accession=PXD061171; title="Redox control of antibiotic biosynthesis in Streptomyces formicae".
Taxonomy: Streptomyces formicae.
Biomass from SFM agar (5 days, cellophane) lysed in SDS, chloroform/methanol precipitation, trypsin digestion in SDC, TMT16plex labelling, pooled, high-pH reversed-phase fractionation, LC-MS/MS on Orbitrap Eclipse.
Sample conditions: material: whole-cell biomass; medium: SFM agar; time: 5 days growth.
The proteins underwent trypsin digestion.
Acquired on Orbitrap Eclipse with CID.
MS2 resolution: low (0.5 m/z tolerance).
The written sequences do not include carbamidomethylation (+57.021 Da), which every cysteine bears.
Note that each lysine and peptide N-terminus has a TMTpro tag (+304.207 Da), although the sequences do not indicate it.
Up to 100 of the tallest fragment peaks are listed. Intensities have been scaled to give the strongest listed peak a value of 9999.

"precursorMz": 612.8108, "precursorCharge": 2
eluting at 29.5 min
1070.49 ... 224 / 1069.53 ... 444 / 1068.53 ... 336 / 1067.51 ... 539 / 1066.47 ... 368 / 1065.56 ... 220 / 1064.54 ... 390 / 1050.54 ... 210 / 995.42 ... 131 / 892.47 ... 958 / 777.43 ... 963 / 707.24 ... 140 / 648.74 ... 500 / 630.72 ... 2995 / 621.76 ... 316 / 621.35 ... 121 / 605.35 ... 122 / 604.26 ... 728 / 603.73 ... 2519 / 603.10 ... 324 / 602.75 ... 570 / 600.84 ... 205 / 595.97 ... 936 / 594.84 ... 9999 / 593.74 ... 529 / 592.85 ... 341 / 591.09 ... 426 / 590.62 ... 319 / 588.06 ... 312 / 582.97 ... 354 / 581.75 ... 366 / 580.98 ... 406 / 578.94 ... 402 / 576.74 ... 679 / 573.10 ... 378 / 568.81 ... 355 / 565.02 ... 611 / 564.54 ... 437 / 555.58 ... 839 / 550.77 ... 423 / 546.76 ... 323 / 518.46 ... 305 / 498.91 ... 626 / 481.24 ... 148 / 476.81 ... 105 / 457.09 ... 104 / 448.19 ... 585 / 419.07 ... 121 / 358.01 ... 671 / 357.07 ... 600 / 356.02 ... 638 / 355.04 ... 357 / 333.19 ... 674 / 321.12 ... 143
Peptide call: NVSGDDSAR, probability 0.99
PTMs: only the fixed ones
Elemental formula: C42[13C]7H82N14[15N]2O20
Mass error: +0.3 ppm
Bond coverage: 4 of 8
From protein: Deferrochelatase (KY5_2274, A0A291Q6R2)
Species: Streptomyces formicae
Neutral mass: 1223.607 Da
Residues whose order the peaks leave open: N1-V2, S3-D5, S7-A8
Annotated peaks: 603.73 p-H2O++, 777.43 b5, 892.47 b6, 333.19 y3, 448.19 y4, 518.46 b2, 1050.54 b8